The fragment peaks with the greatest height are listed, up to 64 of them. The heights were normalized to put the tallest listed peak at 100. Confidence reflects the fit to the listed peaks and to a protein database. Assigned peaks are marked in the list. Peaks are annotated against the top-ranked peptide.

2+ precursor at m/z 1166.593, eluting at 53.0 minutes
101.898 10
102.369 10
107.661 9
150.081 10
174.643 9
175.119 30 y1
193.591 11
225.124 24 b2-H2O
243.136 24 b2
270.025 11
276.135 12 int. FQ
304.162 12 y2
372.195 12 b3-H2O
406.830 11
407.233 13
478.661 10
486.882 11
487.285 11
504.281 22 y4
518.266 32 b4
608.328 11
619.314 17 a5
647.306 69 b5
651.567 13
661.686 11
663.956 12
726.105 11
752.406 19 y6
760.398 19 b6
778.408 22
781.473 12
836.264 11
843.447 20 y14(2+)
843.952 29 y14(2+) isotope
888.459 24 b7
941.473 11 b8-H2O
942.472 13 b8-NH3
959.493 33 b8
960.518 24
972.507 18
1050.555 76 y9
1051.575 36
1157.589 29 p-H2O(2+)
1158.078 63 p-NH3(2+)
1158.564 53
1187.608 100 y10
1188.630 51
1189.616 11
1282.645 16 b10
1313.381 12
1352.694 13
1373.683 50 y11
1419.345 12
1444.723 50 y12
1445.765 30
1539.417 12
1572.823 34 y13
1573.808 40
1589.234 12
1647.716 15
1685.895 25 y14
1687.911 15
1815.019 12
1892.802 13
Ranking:
  (ac)-LSFQELQAWHGLQTFSLER, probability 99%
PTMs: acetylation on the N-terminus; Formula: C107H158N28O31; Cleavages seen: 12 of 18; Source protein: Semaphorin-3B (SEMA3B, Q13214); Residues: 33-51; Species: Homo sapiens; Observed mass: 2331.171 Da; Residues the ladder does not order: L1-S2, F3-Q4, G11-Q13, T14-F15, S16-L17

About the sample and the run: The sample material stems from Homo sapiens. Proteins were cut into peptides with trypsin. Fragmentation | HCD.